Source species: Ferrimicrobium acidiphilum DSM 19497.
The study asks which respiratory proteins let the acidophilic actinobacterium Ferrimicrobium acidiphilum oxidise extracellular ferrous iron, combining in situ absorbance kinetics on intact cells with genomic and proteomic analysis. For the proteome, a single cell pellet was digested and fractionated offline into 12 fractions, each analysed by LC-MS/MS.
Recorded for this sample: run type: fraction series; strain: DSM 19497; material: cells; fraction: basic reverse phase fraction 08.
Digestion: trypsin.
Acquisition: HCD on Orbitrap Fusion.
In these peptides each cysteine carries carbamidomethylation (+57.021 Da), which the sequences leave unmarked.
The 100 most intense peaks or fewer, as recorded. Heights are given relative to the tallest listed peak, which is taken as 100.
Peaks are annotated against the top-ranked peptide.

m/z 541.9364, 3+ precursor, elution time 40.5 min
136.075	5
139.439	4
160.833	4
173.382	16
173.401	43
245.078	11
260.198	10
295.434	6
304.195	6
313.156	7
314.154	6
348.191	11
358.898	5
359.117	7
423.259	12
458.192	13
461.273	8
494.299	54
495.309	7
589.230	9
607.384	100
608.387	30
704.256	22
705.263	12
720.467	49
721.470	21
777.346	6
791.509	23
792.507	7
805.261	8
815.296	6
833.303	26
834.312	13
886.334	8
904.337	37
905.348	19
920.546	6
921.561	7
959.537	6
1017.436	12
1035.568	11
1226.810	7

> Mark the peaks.
136.075  immonium Y
245.078  internal DE
260.198  y2
304.195  y5(2+)
348.191  internal IAY
423.259  y3
458.192  b5
494.299  y4
589.230  b6
607.384  y5
608.387  y5 M+1
704.256  b7
705.263  b7 M+1
720.467  y6
721.470  y6 M+1
791.509  y7
792.507  y7 M+1
815.296  b8-H2O
833.303  b8
834.312  b8 M+1
886.334  b9-H2O
904.337  b9
905.348  b9 M+1
920.546  y8
1035.568  y9

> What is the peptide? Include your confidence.
VGGDEMDEAIIAYIK [99%]

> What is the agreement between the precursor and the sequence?
The calculated m/z comes out at 541.9360, for an error of +0.7 ppm.

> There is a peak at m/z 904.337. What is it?
The ion at m/z 904.337 is b9, corresponding to the first 9 residues (VGGDEMDEA), charge 1+.

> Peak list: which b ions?
b5, b6, b7, b8 and b9.

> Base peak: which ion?
The annotation at m/z 607.384 is y5, which stands for the last 5 residues (IAYIK), charge 1+.